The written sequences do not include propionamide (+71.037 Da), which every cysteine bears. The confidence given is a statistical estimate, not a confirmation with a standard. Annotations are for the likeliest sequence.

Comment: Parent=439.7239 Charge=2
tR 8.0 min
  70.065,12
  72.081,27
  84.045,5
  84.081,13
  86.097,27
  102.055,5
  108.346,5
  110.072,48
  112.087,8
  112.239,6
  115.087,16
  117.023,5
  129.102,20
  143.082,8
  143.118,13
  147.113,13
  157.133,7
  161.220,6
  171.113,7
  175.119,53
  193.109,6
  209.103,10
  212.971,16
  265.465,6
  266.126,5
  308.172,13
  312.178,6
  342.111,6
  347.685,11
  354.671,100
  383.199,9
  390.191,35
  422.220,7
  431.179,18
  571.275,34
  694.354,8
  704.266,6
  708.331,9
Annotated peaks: y1 +R 175.119; y2 +H 312.178; y4 +MQ 571.275; y5 +H 708.331; y5++ 354.671; y6++ +A 390.191; b2 +VA 171.113; b3 +H 308.172; a2 143.118; internal AH 209.103; internal QH 266.126; imm V 72.081; imm Q-NH3 84.045; imm H 110.072; imm R-NH3 112.087
ID: VAHMQHR
Probability: 95%
Other contenders: none close
Modifications: none; Elemental formula: C36H59N15O9S; Precursor mass error: -1.0 ppm; Explained intensity: 61%; Bond coverage: 5 of 6; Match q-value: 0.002; Species: Bos taurus; Precursor neutral mass: 877.433 Da; Residues whose order the peaks leave open: M4-Q5

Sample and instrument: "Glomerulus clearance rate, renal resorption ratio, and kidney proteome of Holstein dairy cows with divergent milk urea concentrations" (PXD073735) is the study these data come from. Sample origin: Bos taurus. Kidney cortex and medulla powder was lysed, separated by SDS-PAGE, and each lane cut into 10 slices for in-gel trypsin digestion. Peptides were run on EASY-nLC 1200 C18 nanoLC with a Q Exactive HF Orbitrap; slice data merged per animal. Sample details: strain: German Holstein; material: kidney cortex and medulla; medium: total mixed ration, 15% crude protein. Digestion enzyme: trypsin. Mass spectrometer: Q Exactive HF.